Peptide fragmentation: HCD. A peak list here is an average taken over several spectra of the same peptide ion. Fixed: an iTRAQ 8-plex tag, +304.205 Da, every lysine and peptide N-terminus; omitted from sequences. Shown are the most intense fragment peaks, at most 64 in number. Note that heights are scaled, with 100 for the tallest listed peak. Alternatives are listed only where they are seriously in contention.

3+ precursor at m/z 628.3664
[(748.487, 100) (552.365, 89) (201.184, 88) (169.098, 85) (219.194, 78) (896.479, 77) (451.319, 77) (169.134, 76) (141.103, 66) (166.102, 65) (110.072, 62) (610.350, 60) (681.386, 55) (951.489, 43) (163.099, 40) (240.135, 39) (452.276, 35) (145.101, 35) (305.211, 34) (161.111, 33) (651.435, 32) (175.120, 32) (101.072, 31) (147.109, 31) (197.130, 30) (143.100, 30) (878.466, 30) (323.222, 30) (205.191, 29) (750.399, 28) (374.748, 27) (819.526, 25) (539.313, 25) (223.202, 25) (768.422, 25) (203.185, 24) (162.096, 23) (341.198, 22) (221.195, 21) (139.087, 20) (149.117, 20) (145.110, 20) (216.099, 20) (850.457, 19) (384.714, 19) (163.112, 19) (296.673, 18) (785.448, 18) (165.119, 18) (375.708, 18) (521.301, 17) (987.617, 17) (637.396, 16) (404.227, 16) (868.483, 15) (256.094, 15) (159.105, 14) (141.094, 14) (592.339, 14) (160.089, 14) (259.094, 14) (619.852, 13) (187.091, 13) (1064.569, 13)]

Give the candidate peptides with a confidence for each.
* FSAASQPAAPVTK 99%

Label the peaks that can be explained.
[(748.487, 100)[y4] (552.365, 89)[y2] (201.184, 88)[unknown] (169.098, 85)[unknown] (219.194, 78)[unknown] (896.479, 77)[b6] (451.319, 77)[y1] (169.134, 76)[unknown] (141.103, 66)[unknown] (166.102, 65)[unknown] (110.072, 62)[unknown] (610.350, 60)[b3] (681.386, 55)[b4] (951.489, 43)[unknown] (163.099, 40)[unknown] (240.135, 39)[internal-PAA] (452.276, 35)[b1] (145.101, 35)[unknown] (305.211, 34)[whole tag] (161.111, 33)[unknown] (651.435, 32)[y3] (175.120, 32)[unknown] (101.072, 31)[immonium Q] (147.109, 31)[unknown] (197.130, 30)[unknown] (143.100, 30)[unknown] (878.466, 30)[b6-H2O] (323.222, 30)[unknown] (205.191, 29)[unknown] (750.399, 28)[unknown] (374.748, 27)[y4(2+)] (819.526, 25)[y5] (539.313, 25)[b2] (223.202, 25)[unknown] (768.422, 25)[b5] (203.185, 24)[unknown] (162.096, 23)[unknown] (341.198, 22)[unknown] (221.195, 21)[unknown] (139.087, 20)[unknown] (149.117, 20)[unknown] (145.110, 20)[unknown] (216.099, 20)[unknown] (850.457, 19)[unknown] (384.714, 19)[unknown] (163.112, 19)[unknown] (296.673, 18)[unknown] (785.448, 18)[unknown] (165.119, 18)[unknown] (375.708, 18)[unknown] (521.301, 17)[b2-H2O] (987.617, 17)[y7] (637.396, 16)[unknown] (404.227, 16)[unknown] (868.483, 15)[a6] (256.094, 15)[unknown] (159.105, 14)[unknown] (141.094, 14)[unknown] (592.339, 14)[b3-H2O] (160.089, 14)[unknown] (259.094, 14)[unknown] (619.852, 13)[unknown] (187.091, 13)[unknown] (1064.569, 13)[b8]]

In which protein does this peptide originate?
Negative modulator of initiation of replication (seqA, P0AFY8), residues 35 to 47.

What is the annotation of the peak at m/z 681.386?
The ion at m/z 681.386 is b4, corresponding to the first 4 residues (FSAA), charge 1+.

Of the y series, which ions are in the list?
y1, y2, y3, y4, y5 and y7.